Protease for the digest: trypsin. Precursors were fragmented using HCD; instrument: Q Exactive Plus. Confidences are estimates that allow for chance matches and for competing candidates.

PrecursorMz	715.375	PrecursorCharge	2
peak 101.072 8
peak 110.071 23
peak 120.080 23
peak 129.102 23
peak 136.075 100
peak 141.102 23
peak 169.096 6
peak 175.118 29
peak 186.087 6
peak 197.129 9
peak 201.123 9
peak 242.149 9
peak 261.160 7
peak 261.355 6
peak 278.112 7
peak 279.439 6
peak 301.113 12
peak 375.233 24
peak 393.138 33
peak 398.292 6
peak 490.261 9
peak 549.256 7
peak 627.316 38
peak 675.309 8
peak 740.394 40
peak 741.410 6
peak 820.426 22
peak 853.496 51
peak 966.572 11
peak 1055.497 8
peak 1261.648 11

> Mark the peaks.
110.071 [H immonium], 136.075 [Y immonium], 175.118 [y1], 201.123 [internal TV], 278.112 [b2], 301.113 [internal NDA], 375.233 [y3], 393.138 [b3], 490.261 [y4], 627.316 [y5], 740.394 [y6], 853.496 [y7], 966.572 [y8], 1055.497 [b9]

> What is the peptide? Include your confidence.
1. YNDALLIHDTVR [high, 99%]